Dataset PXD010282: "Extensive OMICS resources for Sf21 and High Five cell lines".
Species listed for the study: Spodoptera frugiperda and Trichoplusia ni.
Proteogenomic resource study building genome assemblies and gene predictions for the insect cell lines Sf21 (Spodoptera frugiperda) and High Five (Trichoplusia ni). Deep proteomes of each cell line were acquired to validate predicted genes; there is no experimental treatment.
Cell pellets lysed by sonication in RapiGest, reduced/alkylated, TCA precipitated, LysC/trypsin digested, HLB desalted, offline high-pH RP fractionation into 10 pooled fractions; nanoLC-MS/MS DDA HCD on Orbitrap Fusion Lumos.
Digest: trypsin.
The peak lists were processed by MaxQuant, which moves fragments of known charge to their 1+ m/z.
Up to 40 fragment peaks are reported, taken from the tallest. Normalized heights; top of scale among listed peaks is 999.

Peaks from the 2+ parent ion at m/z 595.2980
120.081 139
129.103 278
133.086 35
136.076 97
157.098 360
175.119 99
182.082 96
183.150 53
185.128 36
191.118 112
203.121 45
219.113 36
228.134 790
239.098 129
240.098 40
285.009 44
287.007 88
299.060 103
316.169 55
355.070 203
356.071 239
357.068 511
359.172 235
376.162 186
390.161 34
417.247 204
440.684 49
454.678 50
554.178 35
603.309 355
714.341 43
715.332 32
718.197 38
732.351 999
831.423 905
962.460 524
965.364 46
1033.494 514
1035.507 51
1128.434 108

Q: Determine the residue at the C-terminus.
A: R, arginine.

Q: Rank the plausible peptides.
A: [Carbamyl]-LAMVEADLER (confidence 0.85)

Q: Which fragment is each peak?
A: a1 at 129.103; b1 at 157.098; y1 at 175.119; b2 at 228.134; b3 at 359.172; y3 at 417.247; y5 at 603.309; y6-H2O at 714.341; y6-NH3 at 715.332; y6 at 732.351; y7 at 831.423; y8 at 962.460; y9 at 1033.494

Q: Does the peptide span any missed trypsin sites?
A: No, none.